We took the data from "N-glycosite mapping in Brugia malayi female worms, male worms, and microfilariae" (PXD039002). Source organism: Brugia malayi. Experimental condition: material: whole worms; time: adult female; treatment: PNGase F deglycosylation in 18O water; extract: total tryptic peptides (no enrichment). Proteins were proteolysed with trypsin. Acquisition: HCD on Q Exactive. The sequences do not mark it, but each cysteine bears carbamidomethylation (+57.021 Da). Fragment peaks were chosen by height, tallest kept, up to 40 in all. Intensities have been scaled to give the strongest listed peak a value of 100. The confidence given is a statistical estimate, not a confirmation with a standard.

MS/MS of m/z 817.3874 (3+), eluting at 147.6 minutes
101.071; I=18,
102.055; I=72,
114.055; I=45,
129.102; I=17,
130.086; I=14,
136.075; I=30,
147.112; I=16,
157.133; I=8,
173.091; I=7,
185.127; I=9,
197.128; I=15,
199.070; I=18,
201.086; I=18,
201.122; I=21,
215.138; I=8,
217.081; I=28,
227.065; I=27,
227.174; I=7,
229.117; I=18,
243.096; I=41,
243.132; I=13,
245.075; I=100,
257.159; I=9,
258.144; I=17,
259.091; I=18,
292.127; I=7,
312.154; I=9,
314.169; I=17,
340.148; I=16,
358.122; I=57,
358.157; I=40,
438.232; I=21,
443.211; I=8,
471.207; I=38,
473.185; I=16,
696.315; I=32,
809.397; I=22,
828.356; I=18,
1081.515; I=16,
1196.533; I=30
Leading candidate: (ac)-AEDIDEILAEIDGSQIEEYQK
Estimated confidence: near certain
Mass error: +0.8 ppm | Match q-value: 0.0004 | Source protein: BMA-PAT-10, isoform c (Bma-pat-10, A0A1I9G673) | Position in protein: 20-40 | Taxon: Brugia malayi | Precursor neutral mass: 2449.140 Da | Residues whose order the peaks leave open: D5-I7, L8-I11, G13-Q15, Y19-Q20
Matched peaks:
* 147.11 = y1+
* 438.23 = y3+
* 696.32 = y5+
* 809.40 = y6+
* 1081.52 = y9+
* 1196.53 = y10+
* 114.06 = b1+
* 243.10 = b2+
* 358.12 = b3+
* 471.21 = b4+
* 828.36 = b7+
* 129.10 = y1-H2O+
* 130.09 = y1-NH3+
* 257.16 = y2-H2O+
* 258.14 = y2-NH3+
* 340.15 = y5-NH3++
* 443.21 = a4+
* 157.13 = internal LA-CO
* 173.09 = internal AE-CO
* 185.13 = internal LA
* 201.09 = internal AE
* 201.12 = internal DI-CO
* 215.14 = internal EI-CO
* 217.08 = internal ED-CO
* 227.07 = internal ED-H2O
* 227.17 = internal IL
* 229.12 = internal DI
* 243.13 = internal EI
* 245.08 = internal ED
* 259.09 = internal EE
* 292.13 = internal YQ
* 314.17 = internal LAE
* 358.16 = internal EDI
* 473.19 = internal EDID
* 101.07 = imm(Q)
* 102.06 = imm(E)
* 136.08 = imm(Y)